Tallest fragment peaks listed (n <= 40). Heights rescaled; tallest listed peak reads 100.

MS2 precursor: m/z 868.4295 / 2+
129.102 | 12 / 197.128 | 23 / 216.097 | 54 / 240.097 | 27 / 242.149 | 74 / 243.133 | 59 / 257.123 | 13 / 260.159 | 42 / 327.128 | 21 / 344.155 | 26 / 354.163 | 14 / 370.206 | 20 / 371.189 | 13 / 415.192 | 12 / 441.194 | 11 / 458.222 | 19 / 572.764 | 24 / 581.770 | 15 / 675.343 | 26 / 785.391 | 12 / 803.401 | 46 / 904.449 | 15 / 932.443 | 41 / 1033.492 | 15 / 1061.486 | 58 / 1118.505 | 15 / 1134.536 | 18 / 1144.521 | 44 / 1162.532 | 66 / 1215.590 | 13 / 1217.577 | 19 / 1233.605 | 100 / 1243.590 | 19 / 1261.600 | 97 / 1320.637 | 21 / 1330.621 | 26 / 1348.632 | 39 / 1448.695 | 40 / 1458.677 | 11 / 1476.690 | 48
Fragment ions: {"260.159": "y2", "415.192": "b3", "675.343": "b5", "803.401": "b6", "932.443": "b7", "1061.486": "b8", "1162.532": "b9", "581.770": "b9^2+", "1261.600": "b10", "1348.632": "b11", "1476.690": "b12", "242.149": "y2-H2O", "243.133": "y2-NH3", "370.206": "y3-H2O", "371.189": "y3-NH3", "458.222": "y4-NH3", "785.391": "b6-H2O", "1144.521": "b9-H2O", "572.764": "b9-H2O^2+", "1243.590": "b10-H2O", "1330.621": "b11-H2O", "1458.677": "b12-H2O", "904.449": "a7", "1033.492": "a8", "1134.536": "a9", "1233.605": "a10", "1320.637": "a11", "1448.695": "a12", "216.097": "internal SQ", "257.123": "internal QQ", "344.155": "internal SQQ"}
Match: EERFLQEETVSQQI
Estimated probability: 99%
Other possibilities: n/a
Precursor error: +1.2 ppm | Share of listed intensity explained: 88% | Backbone bonds with an ion: 9 of 13 | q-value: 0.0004 | Taxon: Homo sapiens | Precursor neutral mass: 1734.844 Da

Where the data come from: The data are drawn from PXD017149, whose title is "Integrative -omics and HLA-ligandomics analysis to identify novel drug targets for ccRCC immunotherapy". Species sampled: Homo sapiens. Conditions of this sample: material: tumor tissue; clinical group: clear cell renal cell carcinoma; extract: HLA class II peptides (Tü39 and L243 immunoprecipitation). Undigested sample; no protease applied. Instrument: LTQ Orbitrap (fragmentation by HCD).